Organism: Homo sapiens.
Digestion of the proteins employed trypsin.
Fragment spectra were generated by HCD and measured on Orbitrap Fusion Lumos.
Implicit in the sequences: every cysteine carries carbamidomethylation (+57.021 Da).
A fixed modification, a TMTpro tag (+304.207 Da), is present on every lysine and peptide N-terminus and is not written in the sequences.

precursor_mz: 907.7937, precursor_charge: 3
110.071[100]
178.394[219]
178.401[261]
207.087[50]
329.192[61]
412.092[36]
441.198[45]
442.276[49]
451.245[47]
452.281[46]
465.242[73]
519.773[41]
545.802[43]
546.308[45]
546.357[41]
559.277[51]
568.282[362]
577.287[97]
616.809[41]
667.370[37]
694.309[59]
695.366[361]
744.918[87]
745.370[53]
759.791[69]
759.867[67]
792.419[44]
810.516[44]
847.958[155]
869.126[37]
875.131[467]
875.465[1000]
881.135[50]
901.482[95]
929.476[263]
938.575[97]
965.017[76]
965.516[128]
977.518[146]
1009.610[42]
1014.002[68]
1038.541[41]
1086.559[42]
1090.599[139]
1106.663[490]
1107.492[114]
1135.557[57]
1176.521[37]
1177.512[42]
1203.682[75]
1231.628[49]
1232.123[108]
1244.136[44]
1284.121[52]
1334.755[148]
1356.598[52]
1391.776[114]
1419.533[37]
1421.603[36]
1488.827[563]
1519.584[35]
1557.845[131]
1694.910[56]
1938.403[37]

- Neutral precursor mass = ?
  2720.359 Da, which is the difference m/z − 1.00728 multiplied by 3.

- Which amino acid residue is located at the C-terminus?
  R = arginine.

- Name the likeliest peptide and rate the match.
  FGGEPHHS[Phospho]PGPMPAGAALLALGPR
Probability correct: 0.99

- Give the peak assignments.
  immonium H = 110.071 | y3 = 329.192 | y4 = 442.276 | b1 = 452.281 | b6^2 = 465.242 | b8-H3PO4^2 = 568.282 | b9-H3PO4^2 = 616.809 | a4 = 667.370 | b10^2 = 694.309 | b4 = 695.366 | y16^2 = 744.918 | b5 = 792.419 | y8 = 810.516 | y18-H3PO4^2 = 847.958 | precursor-H3PO4^3 = 875.131 | precursor-H3PO4^3 iso1 = 875.465 | a6 = 901.482 | b6 = 929.476 | y10 = 938.575 | y20-H3PO4^2 = 965.017 | y20-H3PO4^2 iso1 = 965.516 | y11 = 1009.610 | y20^2 = 1014.002 | y23-H3PO4^2 = 1086.559 | y12 = 1106.663 | y14 = 1334.755 | y15 = 1391.776 | y16 = 1488.827 | y17-H3PO4 = 1557.845 | y18-H3PO4 = 1694.910